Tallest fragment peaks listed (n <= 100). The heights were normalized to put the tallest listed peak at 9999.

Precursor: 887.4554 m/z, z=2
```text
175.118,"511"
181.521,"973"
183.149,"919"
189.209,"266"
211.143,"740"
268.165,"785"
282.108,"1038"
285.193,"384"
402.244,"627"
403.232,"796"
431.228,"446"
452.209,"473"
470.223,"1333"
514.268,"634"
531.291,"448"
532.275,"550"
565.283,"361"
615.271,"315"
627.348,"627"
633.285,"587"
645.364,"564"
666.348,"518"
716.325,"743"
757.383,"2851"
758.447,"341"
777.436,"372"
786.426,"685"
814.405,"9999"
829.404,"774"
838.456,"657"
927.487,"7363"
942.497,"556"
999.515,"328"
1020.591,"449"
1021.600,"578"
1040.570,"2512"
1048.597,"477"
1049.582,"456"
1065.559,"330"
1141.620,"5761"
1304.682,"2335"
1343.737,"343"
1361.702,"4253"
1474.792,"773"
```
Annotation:
814.405 y7
927.487 y8
1141.620 y10
1361.702 y12
757.383 y6
1040.570 y9
1304.682 y11
470.223 b5
282.108 b3-H2O
183.149 int(PL-CO)
268.165 int(PLG)
829.404 b8-H2O
1474.792 y13
716.325 b7-H2O
211.143 int(PL)
786.426 y14++
402.244 y3
633.285 b6
645.364 int(PLGYTI)
942.497 b9-H2O
532.275 int(PLGYT)
175.118 y1
452.209 b5-H2O
531.291 y4
431.228 int(PLGY)
999.515 b10-H2O
615.271 b6-H2O
Sequence: DSPLGYTILGPEENIR
P(correct): 99%
Lower-ranked matches: n/a
Formula: C78H124N20O27
Monoisotopic mass: 1772.8945 Da
Intensity explained: 85%
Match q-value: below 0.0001
Neutral mass: 1772.896 Da

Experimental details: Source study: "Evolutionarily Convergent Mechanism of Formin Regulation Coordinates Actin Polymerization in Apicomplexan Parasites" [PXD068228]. The sample under study is from Toxoplasma gondii ME49. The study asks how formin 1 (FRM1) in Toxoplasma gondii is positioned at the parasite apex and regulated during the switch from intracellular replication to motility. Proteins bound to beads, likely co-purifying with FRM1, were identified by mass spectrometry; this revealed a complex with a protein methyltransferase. The protease here was trypsin. Acquired on Orbitrap Eclipse.